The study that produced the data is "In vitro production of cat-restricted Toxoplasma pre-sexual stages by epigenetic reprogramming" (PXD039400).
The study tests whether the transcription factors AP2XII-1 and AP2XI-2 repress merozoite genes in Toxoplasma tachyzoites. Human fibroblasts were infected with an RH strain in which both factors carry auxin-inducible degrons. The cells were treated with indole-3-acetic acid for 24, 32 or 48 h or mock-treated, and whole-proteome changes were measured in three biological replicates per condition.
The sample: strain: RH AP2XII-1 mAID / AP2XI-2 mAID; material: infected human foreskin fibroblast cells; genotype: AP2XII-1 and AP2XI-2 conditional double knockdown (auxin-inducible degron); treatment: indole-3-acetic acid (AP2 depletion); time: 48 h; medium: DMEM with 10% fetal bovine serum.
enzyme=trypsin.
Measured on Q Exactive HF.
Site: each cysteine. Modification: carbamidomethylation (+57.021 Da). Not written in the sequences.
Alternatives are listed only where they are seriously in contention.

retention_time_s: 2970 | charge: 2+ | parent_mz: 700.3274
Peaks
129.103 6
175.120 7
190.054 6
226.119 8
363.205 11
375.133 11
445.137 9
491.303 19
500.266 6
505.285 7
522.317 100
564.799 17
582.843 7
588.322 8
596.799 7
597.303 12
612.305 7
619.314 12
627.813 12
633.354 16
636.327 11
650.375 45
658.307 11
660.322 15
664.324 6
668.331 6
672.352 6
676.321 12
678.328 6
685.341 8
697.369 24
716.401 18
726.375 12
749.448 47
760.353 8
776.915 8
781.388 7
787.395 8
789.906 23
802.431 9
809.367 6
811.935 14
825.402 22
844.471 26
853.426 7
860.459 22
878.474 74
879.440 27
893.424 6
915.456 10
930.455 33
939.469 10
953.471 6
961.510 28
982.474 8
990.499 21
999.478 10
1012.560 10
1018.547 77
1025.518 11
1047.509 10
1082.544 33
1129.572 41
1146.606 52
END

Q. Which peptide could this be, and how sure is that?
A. [+42.0106]-M[+15.9949]QGM[+15.9949]EVQPHIR - 99%

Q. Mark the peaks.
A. 175.120 = y_1; 522.317 = y_4; 650.375 = y_5; 749.448 = y_6; 1025.518 = y_8; 1082.544 = y_9; 190.054 = b_1; 375.133 = b_3; 505.285 = y_4-NH3; 633.354 = y_5-NH3; 1018.547 = y_9-CH4SO; 1146.606 = y_10-CH4SO; 596.799 = y_10-H2O++; 668.331 = precursor-CH4SO++

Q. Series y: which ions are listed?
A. y1, y4, y5, y6, y8 and y9.